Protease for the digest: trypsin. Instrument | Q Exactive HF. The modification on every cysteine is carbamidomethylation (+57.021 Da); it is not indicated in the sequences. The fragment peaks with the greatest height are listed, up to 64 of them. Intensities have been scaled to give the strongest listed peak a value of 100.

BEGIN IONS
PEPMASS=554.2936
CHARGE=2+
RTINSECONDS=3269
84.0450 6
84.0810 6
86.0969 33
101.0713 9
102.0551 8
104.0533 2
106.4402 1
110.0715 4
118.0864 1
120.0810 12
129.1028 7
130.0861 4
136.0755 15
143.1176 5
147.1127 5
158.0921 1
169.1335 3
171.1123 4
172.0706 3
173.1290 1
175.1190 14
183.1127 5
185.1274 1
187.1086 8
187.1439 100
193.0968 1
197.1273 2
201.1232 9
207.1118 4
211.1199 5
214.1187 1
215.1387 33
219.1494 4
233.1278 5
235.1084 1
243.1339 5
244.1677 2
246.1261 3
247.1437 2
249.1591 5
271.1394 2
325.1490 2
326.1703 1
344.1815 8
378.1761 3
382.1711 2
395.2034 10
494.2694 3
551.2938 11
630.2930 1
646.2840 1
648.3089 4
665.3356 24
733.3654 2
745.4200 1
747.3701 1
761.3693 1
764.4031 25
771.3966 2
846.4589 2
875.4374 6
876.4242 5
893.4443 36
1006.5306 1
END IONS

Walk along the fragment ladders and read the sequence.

Converting the precursor at m/z 554.2936 (2+) to neutral mass gives 1106.573 Da.

The y series goes from the C-terminus, and its starting value is water plus a proton (19.018):
y1 175.1190: +156.1012 = R
y3 395.2034: +220.0844 = maybe G + Y; order not shown
y4 494.2694: +99.0660 = V
y5 551.2938: +57.0244 = G
y6 665.3356: +114.0418 = N
y7 764.4031: +99.0675 = V
y8 893.4443: +129.0412 = E
y9 1006.5306: +113.0863 = L/I
Last y -> MH+ (whole peptide): 101.05 = T

b series, reading in from the N-terminus, initial value a proton (1.007):
b2 215.1387: +214.1314 = maybe L/I + T; order not shown
b3 344.1815: +129.0428 = E

Putting the steps together: TLEVNGV[gap 220.0844]R. This is not a full sequence. L = Leu or Ile.

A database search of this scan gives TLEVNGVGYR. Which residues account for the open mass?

- GY: calculated 220.085, observed 220.0844
Total: 1106.572 Da calculated, 1106.573 Da from the precursor.

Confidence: very strong, 99%
Assigned peaks: a2 (187.1439) | y8 (893.4443) | L/I immonium (86.0969) | b2 (215.1387) | y7 (764.4031) | y6 (665.3356) | Y immonium (136.0755) | y1 (175.1190) | y5 (551.2938) | y3 (395.2034) | b3 (344.1815) | E immonium (102.0551) | E-H2O immonium (84.0450) | y8-H2O (875.4374) | y8-NH3 (876.4242) | internal LE (243.1339) | y6-NH3 (648.3089) | y3-NH3 (378.1761) | internal NG (172.0706) | y4 (494.2694) | internal VNG (271.1394) | b2-H2O (197.1273) | internal VN (214.1187) | y1-NH3 (158.0921) | b3-H2O (326.1703) | y9 (1006.5306)